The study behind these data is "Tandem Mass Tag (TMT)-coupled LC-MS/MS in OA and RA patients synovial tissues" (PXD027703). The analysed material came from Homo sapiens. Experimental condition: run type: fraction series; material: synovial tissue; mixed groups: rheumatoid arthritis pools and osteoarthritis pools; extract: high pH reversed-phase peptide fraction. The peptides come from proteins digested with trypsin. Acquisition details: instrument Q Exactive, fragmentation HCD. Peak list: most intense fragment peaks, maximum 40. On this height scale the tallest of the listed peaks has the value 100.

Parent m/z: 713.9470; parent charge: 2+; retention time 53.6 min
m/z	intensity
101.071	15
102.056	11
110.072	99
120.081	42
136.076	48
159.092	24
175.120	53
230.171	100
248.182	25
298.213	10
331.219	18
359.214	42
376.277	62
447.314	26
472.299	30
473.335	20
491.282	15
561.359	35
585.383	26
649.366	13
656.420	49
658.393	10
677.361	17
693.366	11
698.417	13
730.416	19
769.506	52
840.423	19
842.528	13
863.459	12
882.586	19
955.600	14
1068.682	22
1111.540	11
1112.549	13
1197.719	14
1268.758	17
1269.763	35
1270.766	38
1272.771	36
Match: (+229.16)-ELLALIQLER (0.99)
Chemical formula: C62[13C]4H116N15[15N]O18; Theoretical neutral mass: 1425.8758 Da; Precursor error: +2.6 ppm; Share of listed intensity explained: 41%; From protein: Extracellular matrix protein 1 (ECM1, Q16610)
What each peak is: 175.120 is y1, 658.393 is y5, 955.600 is y8, 1068.682 is y9, 359.214 is b1, 472.299 is b2, 585.383 is b3, 656.420 is b4, 769.506 is b5, 882.586 is b6, 331.219 is a1, 298.213 is int(LLA), 101.071 is imm. Q, 102.056 is imm. E, 230.171 is tag ion